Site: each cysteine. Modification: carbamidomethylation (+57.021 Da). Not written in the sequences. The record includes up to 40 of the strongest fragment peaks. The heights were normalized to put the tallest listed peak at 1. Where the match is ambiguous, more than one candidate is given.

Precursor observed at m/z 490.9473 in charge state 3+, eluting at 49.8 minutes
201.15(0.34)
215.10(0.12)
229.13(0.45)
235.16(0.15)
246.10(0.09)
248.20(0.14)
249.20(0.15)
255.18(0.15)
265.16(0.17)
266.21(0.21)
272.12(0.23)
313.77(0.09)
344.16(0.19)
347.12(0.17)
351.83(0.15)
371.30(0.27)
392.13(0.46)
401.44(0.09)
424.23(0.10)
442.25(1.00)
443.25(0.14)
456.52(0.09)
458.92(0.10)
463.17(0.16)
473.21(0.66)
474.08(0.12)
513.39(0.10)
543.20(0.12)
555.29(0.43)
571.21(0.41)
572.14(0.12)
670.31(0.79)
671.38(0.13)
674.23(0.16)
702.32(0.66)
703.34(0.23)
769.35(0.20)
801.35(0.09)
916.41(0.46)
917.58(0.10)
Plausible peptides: {"GRPLFMVDIAVPR": "almost certain, 99%"}
Monoisotopic mass: 1469.8177 Da | Bonds covered: 8 of 12 | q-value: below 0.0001 | Protein match: Glutamyl-tRNA reductase (hemA, P16618) | Residues: 271-283 | Precursor neutral mass: 1469.820 Da | Stretches of unproven order: G1-L4, P12-R13
Marked peaks:
y2 272.12
y3 371.30
y4 442.25
y5 555.29
y6 670.31
y7 769.35
b4 424.23
b5 571.21
b6 702.32
b6(2+) 351.83
b7 801.35
b7(2+) 401.44
b8 916.41
b8(2+) 458.92
b7-H2O(2+) 392.13
y4 M+1 443.25
b5 M+1 572.14
y6 M+1 671.38
b6 M+1 703.34
b8 M+1 917.58

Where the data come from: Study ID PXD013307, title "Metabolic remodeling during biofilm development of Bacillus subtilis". Organism: Bacillus subtilis subsp. subtilis NCIB 3610 = ATCC 6051 = DSM 10. The sample: strain: NCIB 3610; material: pellicle biofilm cells; time: 28 h. Digested with trypsin. Fragmentation method: HCD. Fragment masses are of low resolution, good to about 0.5 m/z.